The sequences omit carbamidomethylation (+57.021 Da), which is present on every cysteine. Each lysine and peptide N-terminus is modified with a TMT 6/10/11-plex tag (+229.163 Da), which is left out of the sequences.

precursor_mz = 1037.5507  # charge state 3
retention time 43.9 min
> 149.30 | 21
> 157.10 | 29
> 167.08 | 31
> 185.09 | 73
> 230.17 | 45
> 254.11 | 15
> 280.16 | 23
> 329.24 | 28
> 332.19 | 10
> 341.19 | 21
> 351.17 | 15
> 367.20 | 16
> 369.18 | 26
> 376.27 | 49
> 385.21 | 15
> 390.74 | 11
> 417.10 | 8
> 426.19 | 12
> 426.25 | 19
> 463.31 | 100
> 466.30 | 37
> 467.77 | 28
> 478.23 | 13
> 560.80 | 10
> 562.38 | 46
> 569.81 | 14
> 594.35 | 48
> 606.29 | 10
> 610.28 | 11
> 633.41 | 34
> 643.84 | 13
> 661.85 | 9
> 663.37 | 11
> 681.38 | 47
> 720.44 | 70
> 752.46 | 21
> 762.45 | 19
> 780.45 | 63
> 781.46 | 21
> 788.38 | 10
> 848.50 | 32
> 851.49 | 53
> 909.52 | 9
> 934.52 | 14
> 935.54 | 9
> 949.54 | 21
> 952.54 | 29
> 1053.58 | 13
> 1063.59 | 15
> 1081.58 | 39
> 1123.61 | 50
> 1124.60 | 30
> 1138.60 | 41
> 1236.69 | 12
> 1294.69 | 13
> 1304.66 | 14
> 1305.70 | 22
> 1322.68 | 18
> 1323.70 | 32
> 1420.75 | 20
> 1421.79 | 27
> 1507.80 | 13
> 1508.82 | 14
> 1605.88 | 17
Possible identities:
  VHQSVATEGPSPSPSPSLSSTQSAVSK, 99%
Mods: only the fixed ones
Calculated monoisotopic mass: 3109.6297 Da
Share of listed intensity explained: 76%
Cleavages seen: 20 of 26
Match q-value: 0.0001
Species: Mus musculus
Residues whose order the peaks leave open: P10-S11, P12-P14, S15-S17
Fragment assignments:
463.31 y2
185.09 PS internal
720.44 y5
780.45 b5
851.49 b6
1123.61 y9
376.27 y1
594.35 b3
681.38 b4
562.38 y3
230.17 cleaved tag
1138.60 b9
1081.58 b8
466.30 b2
633.41 y4
848.50 y6
167.08 PS-H2O internal
952.54 b7
157.10 PS-CO internal
329.24 b1
467.77 b7-H2O^2
369.18 PSPS internal
752.46 a5
949.54 y7
341.19 b4^2
426.25 b6^2
762.45 b5-H2O
1322.68 b11
385.21 SPSL internal
569.81 b9^2
934.52 b7-H2O
1507.80 y13
1053.58 a8
1294.69 a11
1236.69 y10
663.37 b4-H2O
390.74 b5^2
332.19 b4-H2O^2
560.80 b9-H2O^2
661.85 b11^2

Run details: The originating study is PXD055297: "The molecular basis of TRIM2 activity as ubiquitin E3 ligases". The study covers Homo sapiens and Mus musculus. Sample details: method: TMT isobaric labelling, high pH reversed-phase fractionation, nanoLC-MS/MS DDA; fraction: fraction 11. Proteins were subjected to digestion with trypsin. Fragmentation used: HCD.